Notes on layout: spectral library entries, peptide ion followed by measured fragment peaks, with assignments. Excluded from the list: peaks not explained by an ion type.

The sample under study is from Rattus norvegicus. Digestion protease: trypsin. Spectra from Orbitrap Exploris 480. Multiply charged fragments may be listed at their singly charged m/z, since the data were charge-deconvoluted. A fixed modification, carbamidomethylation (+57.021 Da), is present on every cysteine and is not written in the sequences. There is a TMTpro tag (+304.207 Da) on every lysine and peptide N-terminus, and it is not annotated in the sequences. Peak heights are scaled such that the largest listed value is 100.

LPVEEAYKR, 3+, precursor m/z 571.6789
136.08 5 imm Y
175.12 14 y1
305.21 18 tag ion
390.30 15 a1
418.30 43 b1
614.42 5 b3
743.46 8 b4
841.52 12 y4
872.50 6 b5
970.56 9 y5
1099.60 5 y6
1295.72 96 y8
1713.01 100 parent
Assignment confidence: high

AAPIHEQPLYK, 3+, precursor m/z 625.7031
110.07 100 imm H
136.07 4 imm Y
183.15 9 internal-PI-CO
211.14 4 internal-PI
249.10 5 internal-HE-H2O
267.11 8 internal-HE
305.21 9 tag ion
376.25 14 b1
377.15 4 internal-HEQ-H2O
395.17 5 internal-HEQ
447.29 38 b2
451.32 33 y1
526.29 15 b7²⁺
544.34 5 b3
574.82 3 b8²⁺
614.38 23 y2
629.43 13 a4
657.42 85 b4
727.47 4 y3
794.48 48 b5
824.52 53 y4
923.52 39 b6
935.55 3 y5-NH3
Assignment confidence: high

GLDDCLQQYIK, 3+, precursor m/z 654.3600
136.08 38 imm Y
242.15 7 internal-LQ
305.21 18 tag ion
451.32 100 y1
475.32 8 b2
564.40 27 y2
590.35 20 b3
705.37 32 b4
727.47 20 y3
837.41 12 a5
865.40 55 b5
978.48 8 b6
Assignment confidence: high

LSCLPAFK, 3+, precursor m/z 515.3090
120.08 32 imm F
141.10 41 internal-PA-CO
169.10 35 internal-PA
305.21 20 tag ion
390.30 7 a1
418.30 43 b1
451.32 61 y1
487.32 24 b2-H2O
505.33 21 b2
598.39 82 y2
637.37 33 a3
647.35 14 b3-H2O
665.36 100 b3
669.42 44 y3
750.45 23 a4
766.48 67 y4
778.44 42 b4
Assignment confidence: high